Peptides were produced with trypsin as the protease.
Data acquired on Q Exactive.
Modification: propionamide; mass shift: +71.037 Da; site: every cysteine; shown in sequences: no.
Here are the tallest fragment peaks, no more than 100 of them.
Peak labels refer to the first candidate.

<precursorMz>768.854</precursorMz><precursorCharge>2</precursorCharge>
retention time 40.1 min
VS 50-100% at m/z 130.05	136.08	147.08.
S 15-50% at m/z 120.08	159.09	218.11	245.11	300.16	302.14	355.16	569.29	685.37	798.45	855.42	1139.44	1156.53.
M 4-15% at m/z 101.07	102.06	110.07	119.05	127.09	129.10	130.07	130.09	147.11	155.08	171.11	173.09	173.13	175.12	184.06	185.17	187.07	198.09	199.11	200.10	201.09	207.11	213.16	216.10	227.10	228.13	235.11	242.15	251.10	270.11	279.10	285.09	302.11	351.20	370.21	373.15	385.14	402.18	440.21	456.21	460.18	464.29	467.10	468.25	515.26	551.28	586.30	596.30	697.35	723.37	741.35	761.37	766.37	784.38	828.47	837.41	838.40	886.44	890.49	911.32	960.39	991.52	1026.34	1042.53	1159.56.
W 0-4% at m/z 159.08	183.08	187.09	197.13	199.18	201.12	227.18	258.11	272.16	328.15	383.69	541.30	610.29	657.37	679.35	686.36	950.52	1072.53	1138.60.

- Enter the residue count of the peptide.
  Its length is 13 residues.

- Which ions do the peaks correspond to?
  y_1 +Q at 147.08, y_2 +A at 218.11, b_2 +TP at 199.11, b_3 +E at 328.15, b_4 +Q at 456.21, b_5 +L at 569.29, b_6 +Q at 697.35, b_7 +S at 784.38, b_8 +A at 855.42, b_10 +WD at 1156.53, y_1-NH3 at 130.05, y_2-H2O at 200.10, y_2-NH3 at 201.09, b_5-H2O at 551.28, b_6-H2O at 679.35, b_7-H2O at 766.37, b_8-H2O at 837.41, b_8-NH3 at 838.40, a_2 at 171.11, a_3 at 300.16, a_5 at 541.30, internal SA at 159.08, internal QS-H2O at 198.09, internal YA-CO at 207.11, internal QS at 216.10, internal PE at 227.10, internal YA at 235.11, internal QL at 242.15, internal DY-CO at 251.10, internal EQ at 258.11, internal DY at 279.10, internal PEQ at 355.16, internal QLQ at 370.21, internal AWD at 373.15, internal SAWD at 460.18, internal PEQL at 468.25, internal PEQLQ at 596.30, Imm-Q at 101.07, Imm-E at 102.06, Imm-Y at 136.08, Imm-W at 159.09

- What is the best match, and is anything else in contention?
  TPEQLQSAWDYAQ, 99%

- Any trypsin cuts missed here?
  Missed cleavages: none.

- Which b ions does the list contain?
  b2, b3, b4, b5, b6, b7, b8 and b10.